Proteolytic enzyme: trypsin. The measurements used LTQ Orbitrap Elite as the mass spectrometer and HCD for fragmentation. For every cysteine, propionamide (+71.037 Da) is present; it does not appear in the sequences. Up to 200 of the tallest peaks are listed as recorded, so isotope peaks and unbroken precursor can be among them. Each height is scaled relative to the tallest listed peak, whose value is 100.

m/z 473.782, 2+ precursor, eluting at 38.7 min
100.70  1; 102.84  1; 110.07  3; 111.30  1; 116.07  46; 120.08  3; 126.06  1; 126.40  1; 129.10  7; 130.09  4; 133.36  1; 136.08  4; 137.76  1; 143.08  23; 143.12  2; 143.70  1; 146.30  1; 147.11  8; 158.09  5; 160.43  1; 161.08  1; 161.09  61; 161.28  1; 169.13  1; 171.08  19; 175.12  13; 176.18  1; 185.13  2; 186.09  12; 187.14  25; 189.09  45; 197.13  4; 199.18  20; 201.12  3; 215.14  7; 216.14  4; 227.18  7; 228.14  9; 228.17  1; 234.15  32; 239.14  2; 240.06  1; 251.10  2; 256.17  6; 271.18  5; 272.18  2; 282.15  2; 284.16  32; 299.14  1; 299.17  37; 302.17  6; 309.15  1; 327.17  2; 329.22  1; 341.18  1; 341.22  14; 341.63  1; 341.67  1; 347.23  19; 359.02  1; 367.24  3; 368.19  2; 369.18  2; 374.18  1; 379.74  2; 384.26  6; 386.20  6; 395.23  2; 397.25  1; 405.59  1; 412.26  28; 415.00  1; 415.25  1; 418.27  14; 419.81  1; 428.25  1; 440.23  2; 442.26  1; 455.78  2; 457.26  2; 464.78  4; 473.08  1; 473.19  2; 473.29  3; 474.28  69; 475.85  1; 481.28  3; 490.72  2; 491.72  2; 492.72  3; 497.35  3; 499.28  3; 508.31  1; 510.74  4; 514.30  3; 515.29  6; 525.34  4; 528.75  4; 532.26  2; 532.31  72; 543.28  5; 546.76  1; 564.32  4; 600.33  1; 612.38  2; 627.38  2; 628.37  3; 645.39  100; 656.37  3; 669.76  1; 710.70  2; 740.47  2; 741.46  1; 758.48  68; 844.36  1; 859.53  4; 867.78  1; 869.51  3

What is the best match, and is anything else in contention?
STLINALSK
Estimated confidence: 99%

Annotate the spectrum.
y1-H2O (129.10), y1-NH3 (130.09), y1 (147.11), int. NA-CO (158.09), a2 (161.09), b2-H2O (171.08), int. AL (185.13), int. NA (186.09), int. TL-CO (187.14), b2 (189.09), int. TL-H2O (197.13), int. LI-CO (199.18), y4-NH3++ (201.12), int. TL (215.14), y2-H2O (216.14), int. LI (227.18), int. IN (228.14), y2 (234.15), b3-H2O (284.16), int. INA (299.17), b3 (302.17), int. LIN (341.22), y3 (347.23), y7++ (379.74), int. NALS (386.20), b4-H2O (397.25), int. LINA (412.26), b4 (415.25), y4 (418.27), precursor-H2O++ (464.78), y5-H2O (514.30), y5-NH3 (515.29), y5 (532.31), b6 (600.33), y6-H2O (627.38), y6-NH3 (628.37), y6 (645.39), y7-H2O (740.47), y7 (758.48), y8 (859.53)